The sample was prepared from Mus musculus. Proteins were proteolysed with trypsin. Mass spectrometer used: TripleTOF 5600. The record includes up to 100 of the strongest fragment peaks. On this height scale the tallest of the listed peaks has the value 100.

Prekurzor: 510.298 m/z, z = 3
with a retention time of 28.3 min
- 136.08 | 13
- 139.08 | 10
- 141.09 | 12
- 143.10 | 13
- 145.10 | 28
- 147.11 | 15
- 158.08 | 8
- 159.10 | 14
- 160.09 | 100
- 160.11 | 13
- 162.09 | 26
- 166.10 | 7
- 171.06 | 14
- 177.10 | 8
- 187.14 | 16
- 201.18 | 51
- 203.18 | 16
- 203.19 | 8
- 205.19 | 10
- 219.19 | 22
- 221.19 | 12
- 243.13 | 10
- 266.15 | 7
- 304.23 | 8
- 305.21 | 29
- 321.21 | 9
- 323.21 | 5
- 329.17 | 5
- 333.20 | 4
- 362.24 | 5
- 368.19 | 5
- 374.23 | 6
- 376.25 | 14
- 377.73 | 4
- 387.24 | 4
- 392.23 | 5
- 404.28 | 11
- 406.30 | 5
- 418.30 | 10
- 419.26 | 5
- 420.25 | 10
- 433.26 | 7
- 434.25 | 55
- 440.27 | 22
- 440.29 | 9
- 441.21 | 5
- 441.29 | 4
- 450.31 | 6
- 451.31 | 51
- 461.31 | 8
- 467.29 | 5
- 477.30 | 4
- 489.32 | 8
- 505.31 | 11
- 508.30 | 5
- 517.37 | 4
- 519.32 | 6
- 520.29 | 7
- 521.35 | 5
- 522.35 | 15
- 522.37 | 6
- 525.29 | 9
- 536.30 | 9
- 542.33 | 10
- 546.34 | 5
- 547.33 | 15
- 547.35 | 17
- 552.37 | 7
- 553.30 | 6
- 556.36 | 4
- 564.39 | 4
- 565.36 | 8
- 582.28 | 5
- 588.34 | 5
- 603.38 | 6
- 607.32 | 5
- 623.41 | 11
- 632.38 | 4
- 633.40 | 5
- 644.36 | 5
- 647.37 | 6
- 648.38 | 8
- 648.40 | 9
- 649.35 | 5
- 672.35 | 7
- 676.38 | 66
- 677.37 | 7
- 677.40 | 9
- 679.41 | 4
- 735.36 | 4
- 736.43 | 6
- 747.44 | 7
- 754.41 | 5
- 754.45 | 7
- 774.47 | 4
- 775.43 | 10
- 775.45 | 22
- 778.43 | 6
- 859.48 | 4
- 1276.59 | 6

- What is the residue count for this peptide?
  Residue count: 8.

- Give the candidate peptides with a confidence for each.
  [iTRAQ8plex]-ELEVMTAK[iTRAQ8plex], probability 0.99

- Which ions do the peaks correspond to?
  305.21 -> whole tag, 377.73 -> y4²⁺, 434.25 -> b1, 451.31 -> y1, 522.35 -> y2, 547.33 -> b2, 623.41 -> y3, 648.38 -> a3, 676.38 -> b3, 736.43 -> y4-H2O, 754.45 -> y4, 775.45 -> b4

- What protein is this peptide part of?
  Nuclear mitotic apparatus protein 1 (Numa1, E9Q7G0), residues 1500 to 1507.